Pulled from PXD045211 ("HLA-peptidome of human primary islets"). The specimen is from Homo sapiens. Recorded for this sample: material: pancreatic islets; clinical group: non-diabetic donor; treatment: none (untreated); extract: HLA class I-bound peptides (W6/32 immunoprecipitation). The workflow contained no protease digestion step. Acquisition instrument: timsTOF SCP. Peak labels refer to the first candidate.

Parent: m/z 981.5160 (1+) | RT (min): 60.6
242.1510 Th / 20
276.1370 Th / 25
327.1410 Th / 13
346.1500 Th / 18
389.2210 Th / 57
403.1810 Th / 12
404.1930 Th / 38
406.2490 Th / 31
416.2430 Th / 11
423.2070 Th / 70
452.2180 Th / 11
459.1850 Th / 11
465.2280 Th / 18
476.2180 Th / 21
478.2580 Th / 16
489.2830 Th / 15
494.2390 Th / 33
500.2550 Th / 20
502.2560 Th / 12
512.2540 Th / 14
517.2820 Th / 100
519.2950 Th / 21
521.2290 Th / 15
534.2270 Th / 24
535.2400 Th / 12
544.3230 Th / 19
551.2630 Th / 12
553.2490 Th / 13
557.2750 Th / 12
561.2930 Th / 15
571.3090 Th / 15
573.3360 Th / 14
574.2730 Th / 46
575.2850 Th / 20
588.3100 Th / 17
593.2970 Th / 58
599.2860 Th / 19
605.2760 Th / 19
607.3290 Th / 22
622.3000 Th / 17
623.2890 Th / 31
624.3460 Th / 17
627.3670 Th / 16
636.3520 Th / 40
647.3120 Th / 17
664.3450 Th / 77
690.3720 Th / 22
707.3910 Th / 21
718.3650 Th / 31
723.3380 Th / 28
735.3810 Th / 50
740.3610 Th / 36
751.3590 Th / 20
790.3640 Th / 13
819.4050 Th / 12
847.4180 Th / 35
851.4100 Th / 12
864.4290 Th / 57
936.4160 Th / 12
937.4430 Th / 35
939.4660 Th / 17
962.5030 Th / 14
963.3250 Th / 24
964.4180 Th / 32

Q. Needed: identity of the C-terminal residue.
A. Valine (V)

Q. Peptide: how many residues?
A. Residues: 8.

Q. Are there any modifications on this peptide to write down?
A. No, nothing to report.

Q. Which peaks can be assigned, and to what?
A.
242.15  b(2)
389.22  b(3)
404.19  QFQ internal
423.21  FQF internal
465.23  y(4)
476.22  QFAE internal
489.28  a(4)
494.24  FQFA internal
500.26  b(4)-NH3
517.28  b(4)
551.26  QFQF internal
575.29  y(5)-H2O
593.30  y(5)
636.35  a(5)
647.31  b(5)-NH3
664.35  b(5)
707.39  a(6)
718.37  b(6)-NH3
723.34  y(6)-NH3
735.38  b(6)
740.36  y(6)
847.42  b(7)-NH3
851.41  y(7)-NH3
864.43  b(7)

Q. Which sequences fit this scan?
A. LQFQFAEV
Estimated probability: 0.99

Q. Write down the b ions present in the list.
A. b2, b3, b4, b5, b6 and b7.

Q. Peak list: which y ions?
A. y4, y5 and y6.

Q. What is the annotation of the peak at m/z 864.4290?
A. The peak at m/z 864.4290 is assigned to b(7), which represents the first 7 residues (LQFQFAE), charge 1+.

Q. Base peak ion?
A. What appears at m/z 517.2820 is b(4), namely the first 4 residues (LQFQ), charge 1+.